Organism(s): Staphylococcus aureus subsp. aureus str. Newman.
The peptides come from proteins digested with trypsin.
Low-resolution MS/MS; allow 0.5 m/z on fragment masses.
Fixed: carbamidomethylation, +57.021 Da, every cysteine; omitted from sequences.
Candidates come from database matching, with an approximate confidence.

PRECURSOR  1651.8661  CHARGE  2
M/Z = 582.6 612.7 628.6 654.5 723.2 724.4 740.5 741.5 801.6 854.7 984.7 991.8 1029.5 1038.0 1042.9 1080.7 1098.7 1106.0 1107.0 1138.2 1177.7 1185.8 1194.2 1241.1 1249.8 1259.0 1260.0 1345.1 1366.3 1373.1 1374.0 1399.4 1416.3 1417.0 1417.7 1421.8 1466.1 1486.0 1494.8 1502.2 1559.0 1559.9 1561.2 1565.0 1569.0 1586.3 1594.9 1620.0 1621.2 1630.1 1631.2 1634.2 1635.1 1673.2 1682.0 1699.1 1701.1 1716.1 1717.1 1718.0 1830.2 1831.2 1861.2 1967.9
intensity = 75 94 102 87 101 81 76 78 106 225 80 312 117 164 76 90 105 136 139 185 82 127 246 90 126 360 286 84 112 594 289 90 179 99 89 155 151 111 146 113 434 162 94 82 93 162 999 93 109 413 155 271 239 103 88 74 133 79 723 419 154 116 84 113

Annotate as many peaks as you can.
741.5 [y6]; 854.7 [y7 +L]; 991.8 [y8 +H]; 1259.0 [y11 +GPL]; 1559.0 [y14 +GEN]; 1630.1 [y15 +A]; 1717.1 [y16 +S]; 1830.2 [y17 +I]; 1038.0 [y19^2 +PF]; 1466.1 [y27^2]; 1594.9 [y30^2 +LSG]; 1699.1 [y16-H2O]; 1098.7 [b11-H2O]; 1569.0 [b15-H2O]; 1373.1 [y25^2 or y12]; 1260.0 [y11 M+1]; 1559.9 [y14 M+1]; 1631.2 [y15 M+1]; 1718.0 [y16 M+1]; 1831.2 [y17 M+1]

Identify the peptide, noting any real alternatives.
DLSGVSQTQISLPFISAGENGPLHLEVNLTR[Label:13C(6)15N(4)] (prob. 99%)

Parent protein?
Chaperone protein DnaK (dnaK, A6QHC3), residues 242 to 272.

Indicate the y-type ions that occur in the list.
y6, y7, y8, y11, y14, y15, y16, y17, y19, y27 and y30.

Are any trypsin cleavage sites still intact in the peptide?
Missed cleavages: none.